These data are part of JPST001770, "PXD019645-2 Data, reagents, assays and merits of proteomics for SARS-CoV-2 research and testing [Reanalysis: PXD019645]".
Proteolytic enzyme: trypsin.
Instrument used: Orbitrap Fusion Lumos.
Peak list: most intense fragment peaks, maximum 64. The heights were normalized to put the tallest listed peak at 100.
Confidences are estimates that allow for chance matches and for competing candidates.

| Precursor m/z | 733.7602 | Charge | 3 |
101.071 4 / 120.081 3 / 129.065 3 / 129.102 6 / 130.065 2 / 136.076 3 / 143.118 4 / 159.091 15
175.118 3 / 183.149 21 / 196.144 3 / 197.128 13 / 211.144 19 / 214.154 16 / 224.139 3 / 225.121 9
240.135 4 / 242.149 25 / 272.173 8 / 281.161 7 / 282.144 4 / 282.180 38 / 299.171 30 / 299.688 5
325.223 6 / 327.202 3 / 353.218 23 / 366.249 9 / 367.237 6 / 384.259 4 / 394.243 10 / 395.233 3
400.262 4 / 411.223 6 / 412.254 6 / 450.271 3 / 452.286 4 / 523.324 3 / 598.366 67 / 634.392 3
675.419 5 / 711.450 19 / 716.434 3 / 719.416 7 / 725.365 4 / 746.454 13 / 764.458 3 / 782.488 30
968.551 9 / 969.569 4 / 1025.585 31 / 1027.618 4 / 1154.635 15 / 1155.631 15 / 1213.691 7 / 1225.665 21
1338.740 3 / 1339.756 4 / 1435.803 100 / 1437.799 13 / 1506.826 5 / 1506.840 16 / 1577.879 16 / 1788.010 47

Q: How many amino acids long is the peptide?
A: 21 amino acid residues.

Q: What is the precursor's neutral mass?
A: 2198.259 Da, from (m/z − 1.00728) × 3.

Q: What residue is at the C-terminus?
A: R, that is, arginine.

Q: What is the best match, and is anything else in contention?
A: QLGLPLAAPLAEGWALPTKPR [0.99]

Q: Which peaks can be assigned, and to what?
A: 101.071 -> a1 | 159.091 -> W immonium | 175.118 -> y1 | 183.149 -> internal-LP-CO | 211.144 -> internal-LP | 214.154 -> a2 | 224.139 -> b2-H2O | 225.121 -> b2-NH3 | 240.135 -> internal-AAP | 242.149 -> b2 | 272.173 -> y2 | 281.161 -> b3-H2O | 282.144 -> b3-NH3 | 282.180 -> internal-PLA | 299.171 -> b3 | 299.688 -> y5(2+) | 327.202 -> internal-PTK | 353.218 -> internal-PLAA | 384.259 -> a4 | 394.243 -> b4-H2O | 395.233 -> b4-NH3 | 400.262 -> y3 | 411.223 -> internal-PLAE | 412.254 -> b4 | 450.271 -> internal-PLAAP | 598.366 -> y5 | 675.419 -> b7-H2O | 711.450 -> y6 | 746.454 -> b8-H2O | 764.458 -> b8 | 782.488 -> y7 | 1025.585 -> y9 | 1027.618 -> b11-H2O | 1154.635 -> y10 | 1155.631 -> y10+i | 1213.691 -> b13-H2O | 1225.665 -> y11 | 1338.740 -> y12 | 1435.803 -> y13 | 1506.840 -> y14 | 1577.879 -> y15 | 1788.010 -> y17

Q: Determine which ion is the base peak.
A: Peak m/z 1435.803 -> y13: the last 13 residues (PLAEGWALPTKPR), charge 1+.

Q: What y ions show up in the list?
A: y1, y2, y3, y5, y6, y7, y9, y10, y11, y12, y13, y14, y15 and y17.

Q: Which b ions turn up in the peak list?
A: b2, b3, b4 and b8.

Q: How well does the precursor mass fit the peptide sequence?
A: Against the calculated m/z of 733.7598, the error is +0.6 ppm.